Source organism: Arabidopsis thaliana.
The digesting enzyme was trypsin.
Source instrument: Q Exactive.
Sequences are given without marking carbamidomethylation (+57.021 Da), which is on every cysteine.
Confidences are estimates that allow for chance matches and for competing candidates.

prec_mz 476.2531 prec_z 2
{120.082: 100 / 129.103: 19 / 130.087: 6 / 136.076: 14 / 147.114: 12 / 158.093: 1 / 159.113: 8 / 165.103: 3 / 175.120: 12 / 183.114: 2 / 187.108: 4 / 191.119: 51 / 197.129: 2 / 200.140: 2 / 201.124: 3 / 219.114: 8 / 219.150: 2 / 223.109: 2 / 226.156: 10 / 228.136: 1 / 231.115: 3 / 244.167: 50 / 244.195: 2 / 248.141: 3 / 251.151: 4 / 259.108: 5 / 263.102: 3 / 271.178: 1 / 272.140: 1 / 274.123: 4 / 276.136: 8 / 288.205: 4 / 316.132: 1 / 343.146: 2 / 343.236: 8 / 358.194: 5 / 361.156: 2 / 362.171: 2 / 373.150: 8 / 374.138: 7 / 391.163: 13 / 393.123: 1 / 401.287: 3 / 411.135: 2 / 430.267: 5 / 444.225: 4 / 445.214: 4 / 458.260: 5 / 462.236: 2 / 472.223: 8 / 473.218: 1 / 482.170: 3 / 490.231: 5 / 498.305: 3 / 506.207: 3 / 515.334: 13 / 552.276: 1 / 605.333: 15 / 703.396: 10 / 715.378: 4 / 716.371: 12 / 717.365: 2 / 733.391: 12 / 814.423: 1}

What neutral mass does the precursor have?
950.492 Da, obtained as 2 × (m/z − 1.00728).

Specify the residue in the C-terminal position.
Lysine, written K.

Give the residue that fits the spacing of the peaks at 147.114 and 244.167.
Gap 97.053: proline (P), residue mass 97.053.

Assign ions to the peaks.
147.11: y1 +K | 244.17: y2 +P | 343.24: y3 +V | 458.26: y4 +D | 605.33: y5 +F | 733.39: y6 +Q | 219.11: b2 +AF | 129.10: y1-H2O | 130.09: y1-NH3 | 226.16: y2-H2O | 715.38: y6-H2O | 716.37: y6-NH3 | 358.19: y6-H2O^2+ | 191.12: a2 | 197.13: int. VP | 248.14: int. FQ-CO | 263.10: int. FD | 276.14: int. FQ | 362.17: int. FDV | 391.16: int. QFD | 490.23: int. QFDV | 120.08: immonium F

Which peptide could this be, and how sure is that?
AFQFDVPK (near certain, 99%)